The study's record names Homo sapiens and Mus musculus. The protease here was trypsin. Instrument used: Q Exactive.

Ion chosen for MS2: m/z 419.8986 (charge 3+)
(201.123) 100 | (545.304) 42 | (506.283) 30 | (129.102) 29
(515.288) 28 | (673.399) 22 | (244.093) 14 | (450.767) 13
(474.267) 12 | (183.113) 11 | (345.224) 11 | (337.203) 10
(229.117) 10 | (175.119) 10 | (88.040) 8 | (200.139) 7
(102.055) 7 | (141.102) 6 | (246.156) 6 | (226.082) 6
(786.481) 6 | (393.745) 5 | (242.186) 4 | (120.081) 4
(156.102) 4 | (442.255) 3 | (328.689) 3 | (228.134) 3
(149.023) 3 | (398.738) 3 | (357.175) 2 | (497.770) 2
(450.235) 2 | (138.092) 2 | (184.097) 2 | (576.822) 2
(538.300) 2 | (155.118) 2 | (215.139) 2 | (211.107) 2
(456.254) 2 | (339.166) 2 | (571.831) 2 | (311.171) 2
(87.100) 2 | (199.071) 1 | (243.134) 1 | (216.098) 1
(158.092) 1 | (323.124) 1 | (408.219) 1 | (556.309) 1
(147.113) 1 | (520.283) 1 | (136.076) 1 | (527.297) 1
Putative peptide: DLENLKAEVAR, firm, 99%
PTMs: none; Formula: C53H92N16O19; Calculated monoisotopic mass: 1256.6725 Da; Matched intensity: 81%; Cleavages seen: 10 of 10; Observed mass: 1256.674 Da
Peaks accounted for:
| m/z | ion |
|---|---|
| 175.119 | y1 |
| 246.156 | y2 |
| 345.224 | y3 |
| 474.267 | y4 |
| 545.304 | y5 |
| 673.399 | y6 |
| 337.203 | y6++ |
| 786.481 | y7 |
| 393.745 | y7++ |
| 450.767 | y8++ |
| 515.288 | y9++ |
| 571.831 | y10++ |
| 229.117 | b2 |
| 158.092 | y1-NH3 |
| 456.254 | y4-H2O |
| 527.297 | y5-H2O |
| 328.689 | y6-NH3++ |
| 442.255 | y8-NH3++ |
| 506.283 | y9-H2O++ |
| 211.107 | b2-H2O |
| 88.040 | a1 |
| 201.123 | a2 |
| 200.139 | internal-KA |
| 215.139 | internal-LE-CO |
| 216.098 | internal-EN-CO |
| 226.082 | internal-EN-H2O |
| 228.134 | internal-NL |
| 242.186 | internal-LK |
| 243.134 | internal-LE |
| 244.093 | internal-EN |
| 339.166 | internal-LEN-H2O |
| 357.175 | internal-LEN |
| 102.055 | immonium E |